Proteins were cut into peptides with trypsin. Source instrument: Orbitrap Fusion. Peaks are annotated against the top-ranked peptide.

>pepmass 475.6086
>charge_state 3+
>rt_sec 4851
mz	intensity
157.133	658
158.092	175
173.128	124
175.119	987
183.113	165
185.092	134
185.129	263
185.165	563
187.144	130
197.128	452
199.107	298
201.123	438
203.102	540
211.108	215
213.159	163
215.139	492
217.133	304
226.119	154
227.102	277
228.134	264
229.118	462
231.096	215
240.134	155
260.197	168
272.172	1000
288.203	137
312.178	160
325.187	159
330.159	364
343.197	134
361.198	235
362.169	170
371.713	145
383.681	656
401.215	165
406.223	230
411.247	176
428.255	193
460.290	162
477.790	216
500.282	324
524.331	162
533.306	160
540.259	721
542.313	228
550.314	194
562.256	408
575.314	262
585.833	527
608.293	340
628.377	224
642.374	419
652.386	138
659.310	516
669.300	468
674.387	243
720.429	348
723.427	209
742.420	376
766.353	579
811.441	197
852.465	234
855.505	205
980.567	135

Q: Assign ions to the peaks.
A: 175.119 (y1), 272.172 (y2), 401.215 (y3), 500.282 (y4), 628.377 (y5), 742.420 (y6), 371.713 (y6 2+), 855.505 (y7), 428.255 (y7 2+), 477.790 (y8 2+), 542.313 (y9 2+), 158.092 (y1-NH3), 533.306 (y9-H2O 2+), 215.139 (a2)

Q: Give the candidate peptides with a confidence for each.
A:
#1 ELVEVLNKVEPR, high, 98%
Another precursor seems to contribute: VQPFDEAEKEAQLVHR (4+), giving 228.134 (b2), 312.178 (y2), 325.187 (b3), 411.247 (y3), 524.331 (y4), 652.386 (y5), 723.427 (y6), 852.465 (y7), 980.567 (y8)